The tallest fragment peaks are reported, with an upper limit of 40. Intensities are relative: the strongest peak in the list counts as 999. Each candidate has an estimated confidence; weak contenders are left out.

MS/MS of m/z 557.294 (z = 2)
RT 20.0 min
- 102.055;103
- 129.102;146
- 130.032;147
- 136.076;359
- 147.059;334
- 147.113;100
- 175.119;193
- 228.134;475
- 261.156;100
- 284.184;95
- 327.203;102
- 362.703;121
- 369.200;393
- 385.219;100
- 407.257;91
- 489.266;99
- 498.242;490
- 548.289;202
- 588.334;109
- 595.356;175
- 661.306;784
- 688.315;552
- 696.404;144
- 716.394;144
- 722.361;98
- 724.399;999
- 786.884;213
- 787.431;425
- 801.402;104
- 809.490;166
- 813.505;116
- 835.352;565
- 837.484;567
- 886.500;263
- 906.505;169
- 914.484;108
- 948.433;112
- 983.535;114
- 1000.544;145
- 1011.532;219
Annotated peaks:
147.113: y1 +K
688.315: y6
801.402: y7 +L
914.484: y8 +L
129.102: y1-H2O
548.289: parent-H2O^2
102.055: Imm-E
Candidate peptides: {"QALLPEDAEK": "probable, 90%"}
Chemical formula: C48H80N12O18
Intensity explained: 13%
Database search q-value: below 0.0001
Source protein: Alcohol dehydrogenase (NADP(+)) (Celly_2841, F0RBK8)
Taxon: Cellulophaga lytica
Order not fixed by the main ion series: Q1-A2, P5-E9
Likely co-fragmented peptide: INVAQVEVNK, charge 2, m/z 557.32; its peaks: b2 228.134, y2 261.156, b3 327.203, y4 489.266, y5 588.334, y6 716.394, y7 787.431, y8 886.500, y9 1000.544

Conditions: Organisms in this study: Cellulophaga lytica and Pseudosulfitobacter pseudonitzschiae. Experimental condition: material: cells from agar colonies; medium: RMAR agar (1.2% agar). The proteins underwent trypsin digestion. Data were collected with HCD fragmentation on Orbitrap Exploris 480.